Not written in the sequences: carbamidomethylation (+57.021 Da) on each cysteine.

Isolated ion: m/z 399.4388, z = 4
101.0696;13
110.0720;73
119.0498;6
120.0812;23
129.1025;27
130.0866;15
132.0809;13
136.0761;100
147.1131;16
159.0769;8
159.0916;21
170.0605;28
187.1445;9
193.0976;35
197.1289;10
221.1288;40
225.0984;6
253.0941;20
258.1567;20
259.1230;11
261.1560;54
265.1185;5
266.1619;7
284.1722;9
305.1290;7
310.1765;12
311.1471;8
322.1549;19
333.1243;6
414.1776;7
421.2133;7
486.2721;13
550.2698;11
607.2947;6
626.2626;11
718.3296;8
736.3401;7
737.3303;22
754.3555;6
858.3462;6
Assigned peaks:
147.11	y1 +K
310.18	y2 +Y
754.36	y12²⁺
159.08	b2 +SA
129.10	y1-H2O
130.09	y1-NH3
421.21	y3-NH3
414.18	internal HFE
101.07	immonium Q
110.07	immonium H
120.08	immonium F
136.08	immonium Y
Possible identities:
1) SAGYDHFEHLQYK (confidence 0.90)
Formula: C73H99N19O22; Calculated mass: 1593.7212 Da; Cleavages seen: 4 of 12; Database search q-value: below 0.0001; Source protein: D-isomer specific 2-hydroxyacid dehydrogenase NAD-binding domain-containing protein (HMPREF9195_01354, A0AA87NUD9); Precursor neutral mass: 1593.726 Da; Residues whose order the peaks leave open: G3-Q11

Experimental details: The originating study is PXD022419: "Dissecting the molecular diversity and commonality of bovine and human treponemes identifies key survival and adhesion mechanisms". Conditions of this sample: material: cell pellet. The sample was digested using trypsin. Acquisition instrument: Q Exactive.